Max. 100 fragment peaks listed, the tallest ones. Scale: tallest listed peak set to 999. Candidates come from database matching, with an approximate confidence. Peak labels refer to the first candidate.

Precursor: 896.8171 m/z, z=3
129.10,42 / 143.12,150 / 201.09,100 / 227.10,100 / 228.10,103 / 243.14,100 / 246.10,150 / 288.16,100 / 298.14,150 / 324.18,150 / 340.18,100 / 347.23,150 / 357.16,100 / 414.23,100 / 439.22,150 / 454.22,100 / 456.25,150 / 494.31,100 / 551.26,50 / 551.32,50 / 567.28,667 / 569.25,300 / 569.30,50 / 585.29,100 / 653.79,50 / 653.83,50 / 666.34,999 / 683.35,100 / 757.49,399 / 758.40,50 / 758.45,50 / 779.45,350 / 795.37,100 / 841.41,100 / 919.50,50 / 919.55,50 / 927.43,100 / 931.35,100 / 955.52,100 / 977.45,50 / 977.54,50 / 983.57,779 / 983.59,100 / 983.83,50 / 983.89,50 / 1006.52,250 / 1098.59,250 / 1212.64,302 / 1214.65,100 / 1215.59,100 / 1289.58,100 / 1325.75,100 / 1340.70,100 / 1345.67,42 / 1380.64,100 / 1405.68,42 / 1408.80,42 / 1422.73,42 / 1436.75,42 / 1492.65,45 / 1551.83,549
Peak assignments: {"340.18": "internal IPE", "347.23": "y3", "439.22": "b4", "456.25": "internal LVDQ", "567.28": "b5", "666.34": "b6", "757.49": "y7", "955.52": "y18++", "983.57": "y9", "1006.52": "b10-H2O", "1098.59": "y10", "1212.64": "y11", "1325.75": "y12", "1436.75": "y13-H2O", "1551.83": "y14"}
Peptide call: [-17.0265]-QLVDQVISTGIPELNDPEPISITVK
Estimated probability: 90%
Elemental formula: C120H198N28O41; Monoisotopic mass: 2687.4269 Da; Precursor error: +0.9 ppm; Share of listed intensity explained: 54%; Bond coverage: 11 of 24; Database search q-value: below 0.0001; Stretches of unproven order: Q1-D4, S8-I11, P12-E13, P17-E18, P19-I22, T23-K25

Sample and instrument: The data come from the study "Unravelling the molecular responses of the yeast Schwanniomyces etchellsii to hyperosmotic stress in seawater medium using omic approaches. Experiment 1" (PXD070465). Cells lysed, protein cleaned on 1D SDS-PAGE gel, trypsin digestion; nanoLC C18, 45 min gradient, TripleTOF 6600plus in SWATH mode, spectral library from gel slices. Sample conditions: organism: Schwanniomyces etchellsii; strain: CECT 11406; material: yeast cells. Proteolysis: trypsin. Spectra were acquired on TripleTOF 6600+.